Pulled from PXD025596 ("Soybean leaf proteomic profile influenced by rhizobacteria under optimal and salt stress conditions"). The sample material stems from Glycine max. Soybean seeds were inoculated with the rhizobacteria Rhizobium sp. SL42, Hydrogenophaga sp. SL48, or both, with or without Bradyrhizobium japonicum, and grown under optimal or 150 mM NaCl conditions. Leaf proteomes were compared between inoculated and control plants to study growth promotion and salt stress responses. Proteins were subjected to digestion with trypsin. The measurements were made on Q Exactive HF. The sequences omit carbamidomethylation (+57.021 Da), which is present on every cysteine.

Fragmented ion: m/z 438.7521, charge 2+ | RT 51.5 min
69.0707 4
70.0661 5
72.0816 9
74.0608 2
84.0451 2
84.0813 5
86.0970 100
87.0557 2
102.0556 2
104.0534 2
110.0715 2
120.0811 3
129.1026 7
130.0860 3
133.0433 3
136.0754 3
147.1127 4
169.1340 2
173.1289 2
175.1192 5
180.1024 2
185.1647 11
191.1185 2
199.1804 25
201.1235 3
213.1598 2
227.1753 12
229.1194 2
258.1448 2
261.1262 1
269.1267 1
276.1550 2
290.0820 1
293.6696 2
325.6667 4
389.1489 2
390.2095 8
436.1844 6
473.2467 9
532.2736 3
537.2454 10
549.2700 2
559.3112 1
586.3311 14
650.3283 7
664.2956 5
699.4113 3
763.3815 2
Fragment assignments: 175.1192 y1, 390.2095 y4, 537.2454 y5, 269.1267 y5^2, 650.3283 y6, 325.6667 y6^2, 227.1753 b2, 473.2467 y5-CH4SO, 586.3311 y6-CH4SO, 293.6696 y6-CH4SO^2, 699.4113 y7-CH4SO, 199.1804 a2, 261.1262 internal IM[Oxidation], 74.0608 immonium T, 86.0970 immonium L/I, 104.0534 immonium M
ID: ILIM[Oxidation]GGTR
Reliability: high
Runners-up: none close
Molecular formula: C37H69N11O11S; Calculated monoisotopic mass: 875.4899 Da; Precursor error: -0.3 ppm; Share of listed intensity explained: 66%; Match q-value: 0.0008; Precursor neutral mass: 875.490 Da